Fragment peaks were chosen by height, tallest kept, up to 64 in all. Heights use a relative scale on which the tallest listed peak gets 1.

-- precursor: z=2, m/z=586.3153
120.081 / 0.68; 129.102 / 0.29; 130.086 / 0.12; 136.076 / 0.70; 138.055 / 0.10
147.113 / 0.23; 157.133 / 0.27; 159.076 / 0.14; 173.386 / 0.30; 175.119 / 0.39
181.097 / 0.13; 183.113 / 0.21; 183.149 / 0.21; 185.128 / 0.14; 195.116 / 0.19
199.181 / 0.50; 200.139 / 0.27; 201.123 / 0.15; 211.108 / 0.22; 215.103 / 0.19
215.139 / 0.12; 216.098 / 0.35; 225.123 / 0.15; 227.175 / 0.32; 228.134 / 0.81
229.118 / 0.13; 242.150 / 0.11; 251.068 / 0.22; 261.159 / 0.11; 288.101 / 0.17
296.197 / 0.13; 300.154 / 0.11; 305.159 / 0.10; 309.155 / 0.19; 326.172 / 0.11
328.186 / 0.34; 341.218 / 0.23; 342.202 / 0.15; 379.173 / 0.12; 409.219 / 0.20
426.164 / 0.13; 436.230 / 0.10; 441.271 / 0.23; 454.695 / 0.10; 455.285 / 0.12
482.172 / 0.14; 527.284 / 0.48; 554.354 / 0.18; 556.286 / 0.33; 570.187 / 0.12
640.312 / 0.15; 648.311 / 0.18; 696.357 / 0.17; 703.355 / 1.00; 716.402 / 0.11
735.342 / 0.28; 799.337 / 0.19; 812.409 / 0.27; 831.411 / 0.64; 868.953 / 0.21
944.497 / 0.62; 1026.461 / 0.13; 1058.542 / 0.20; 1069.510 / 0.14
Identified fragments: {"y1 +R": 175.119, "y3 +SF": 409.219, "y4 +F": 556.286, "y5 +F": 703.355, "y6 +Q": 831.411, "y7 +L": 944.497, "y8 +N": 1058.542, "b2 +LN": 228.134, "b3 +L": 341.218, "y2-NH3": 305.159, "b2-NH3": 211.108, "a2": 200.139, "F immonium": 120.081}
Ranked matches: {"LNLQFFSFR": 0.99}
PTMs: none
Calculated mass: 1170.6186 Da
Matched intensity: 36%
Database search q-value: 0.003
Precursor neutral mass: 1170.616 Da
Looks chimeric with: LIVDLIYQSGFEGM(+15.99)R/3 at m/z 586.30, with b2 227.175, y3 379.173, b4 441.271, b5 554.354, y7 799.337

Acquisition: Recorded for this sample: organism: human gut microbiota; material: fecal microbes (stool). Protease: trypsin. Instrument: Orbitrap Fusion; fragmentation: HCD.